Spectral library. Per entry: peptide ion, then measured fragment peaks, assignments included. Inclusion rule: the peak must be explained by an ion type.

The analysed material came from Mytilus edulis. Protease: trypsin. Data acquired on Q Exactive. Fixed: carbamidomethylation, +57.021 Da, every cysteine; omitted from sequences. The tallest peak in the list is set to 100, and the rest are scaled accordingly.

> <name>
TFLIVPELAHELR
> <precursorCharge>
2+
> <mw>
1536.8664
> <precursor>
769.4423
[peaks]
    110.071 | 9 [H immonium]
    120.081 | 19 [F immonium]
    169.133 | 2 [internal VP-CO]
    175.119 | 13 [y1]
    197.127 | 3 [internal VP]
    199.108 | 2 [internal PE-CO]
    199.180 | 6 [internal LI-CO]
    221.128 | 21 [a2]
    227.103 | 2 [internal PE]
    227.175 | 3 [internal LI]
    233.165 | 2 [internal FL-CO]
    249.123 | 44 [b2]
    261.158 | 3 [internal FL]
    288.203 | 6 [y2]
    344.195 | 2 [b3-H2O]
    362.207 | 43 [b3]
    447.297 | 3 [a4]
    475.290 | 7 [b4]
    482.763 | 9 [y8++]
    625.349 | 2 [y5]
    677.325 | 7 [internal PELAHE]
    738.420 | 9 [y6]
    947.487 | 3 [y8-NH3]
    964.521 | 100 [y8]
    1063.594 | 24 [y9]
    1176.660 | 15 [y10]
    1289.766 | 5 [y11]
P(correct): 99%

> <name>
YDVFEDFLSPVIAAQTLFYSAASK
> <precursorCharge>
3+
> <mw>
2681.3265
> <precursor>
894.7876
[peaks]
    197.128 | 33 [internal PV]
    234.145 | 19 [y2]
    279.098 | 36 [b2]
    376.219 | 24 [y4]
    378.165 | 38 [b3]
    392.145 | 25 [internal FED]
    452.285 | 20 [internal PVIAA]
    463.252 | 20 [y5]
    626.311 | 27 [y6]
    773.383 | 100 [y7]
    886.462 | 35 [y8]
    987.510 | 80 [y9]
    1115.572 | 68 [y10]
P(correct): 99%

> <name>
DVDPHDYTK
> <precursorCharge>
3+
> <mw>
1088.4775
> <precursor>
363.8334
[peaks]
    84.081 | 47 [K-NH3 immonium]
    88.039 | 48 [a1]
    110.071 | 79 [H immonium]
    116.070 | 3 [y2-NH3++]
    129.102 | 34 [y1-H2O]
    130.086 | 26 [y1-NH3]
    136.075 | 11 [Y immonium]
    147.112 | 30 [y1]
    187.107 | 100 [a2]
    215.101 | 11 [b2]
    230.149 | 3 [y2-H2O]
    248.160 | 9 [y2]
    332.159 | 34 [y5++]
    350.144 | 13 [internal DPH]
    380.684 | 42 [y6++]
    411.222 | 12 [y3]
    416.155 | 7 [internal HDY]
    438.197 | 4 [y7++]
    513.206 | 4 [internal PHDY]
    517.206 | 4 [internal HDYT]
    526.250 | 19 [y4]
    645.296 | 4 [y5-H2O]
    663.307 | 24 [y5]
P(correct): 99%